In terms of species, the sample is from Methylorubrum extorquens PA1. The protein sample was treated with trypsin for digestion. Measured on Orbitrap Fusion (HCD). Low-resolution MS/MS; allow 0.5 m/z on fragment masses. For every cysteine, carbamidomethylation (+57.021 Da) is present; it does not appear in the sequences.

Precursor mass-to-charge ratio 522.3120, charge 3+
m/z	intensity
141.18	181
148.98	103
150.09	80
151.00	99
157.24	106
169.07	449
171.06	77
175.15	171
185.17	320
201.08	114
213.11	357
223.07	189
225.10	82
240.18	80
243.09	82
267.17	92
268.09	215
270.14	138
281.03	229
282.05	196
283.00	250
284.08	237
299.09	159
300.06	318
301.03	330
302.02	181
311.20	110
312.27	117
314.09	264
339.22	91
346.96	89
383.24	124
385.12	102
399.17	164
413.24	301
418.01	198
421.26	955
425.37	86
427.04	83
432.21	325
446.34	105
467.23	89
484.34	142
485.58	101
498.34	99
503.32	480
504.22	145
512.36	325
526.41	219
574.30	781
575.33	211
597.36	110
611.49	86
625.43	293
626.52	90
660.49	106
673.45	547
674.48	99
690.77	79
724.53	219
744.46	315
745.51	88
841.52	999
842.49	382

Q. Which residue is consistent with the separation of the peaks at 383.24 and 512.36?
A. The observed gap, 129.12, agrees with the residue mass of glutamate (E), 129.04.

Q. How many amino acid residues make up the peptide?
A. A total of 15 residues.

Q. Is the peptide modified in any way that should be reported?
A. No.

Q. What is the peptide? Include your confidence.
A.
1. IVVAELVPAVAAWAR, 99%

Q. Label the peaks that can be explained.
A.
175.15: y1 +R
432.21: y3 +WA
503.32: y4 +A
574.30: y5 +A
673.45: y6 +V
744.46: y7 +A
841.52: y8 +P
421.26: y8++
213.11: b2 +IV
312.27: b3 +V
383.24: b4 +A
512.36: b5 +E
625.43: b6 +L
724.53: b7 +V
660.49: b13++
185.17: a2
484.34: a5
504.22: y4 M+1
575.33: y5 M+1
626.52: b6 M+1
674.48: y6 M+1
745.51: y7 M+1
842.49: y8 M+1

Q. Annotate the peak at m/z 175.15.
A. The ion y1 accounts for m/z 175.15: the last residue (R), charge 1+.